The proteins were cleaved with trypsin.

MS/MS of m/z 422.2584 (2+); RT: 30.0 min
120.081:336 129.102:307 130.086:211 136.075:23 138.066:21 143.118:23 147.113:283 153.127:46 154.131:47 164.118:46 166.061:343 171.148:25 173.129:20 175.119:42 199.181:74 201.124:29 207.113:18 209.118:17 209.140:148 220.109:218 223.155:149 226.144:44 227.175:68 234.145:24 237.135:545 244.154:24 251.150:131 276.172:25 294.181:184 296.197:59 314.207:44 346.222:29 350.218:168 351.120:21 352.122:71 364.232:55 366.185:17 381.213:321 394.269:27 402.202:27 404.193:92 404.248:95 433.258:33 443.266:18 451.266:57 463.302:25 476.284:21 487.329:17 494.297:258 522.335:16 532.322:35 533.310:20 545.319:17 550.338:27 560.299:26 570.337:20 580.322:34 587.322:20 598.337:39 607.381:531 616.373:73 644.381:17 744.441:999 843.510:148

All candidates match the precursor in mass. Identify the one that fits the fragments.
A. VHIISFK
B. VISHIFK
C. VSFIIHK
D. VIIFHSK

Select A (VHIISFK). Matched b and y ions by option: 10 for A, 4 for B, 2 for C and 3 for D.

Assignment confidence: 99%
Ion assignments: 744.441 = y6; 237.135 = b2; 607.381 = y5; 120.081 = imm. F; 381.213 = y3; 129.102 = y1-H2O; 147.113 = y1; 494.297 = y4; 130.086 = y1-NH3; 294.181 = y2; 350.218 = b3; 223.155 = int(HI-CO); 209.140 = a2; 843.510 = parent; 251.150 = int(HI); 199.181 = int(II-CO); 227.175 = int(II); 296.197 = int(IIS-H2O); 451.266 = int(HIIS); 364.232 = int(HII); 314.207 = int(IIS); 532.322 = b5-H2O; 201.124 = int(IS); 550.338 = b5; 276.172 = y2-H2O; 463.302 = b4; 476.284 = y4-H2O; 173.129 = int(IS-CO)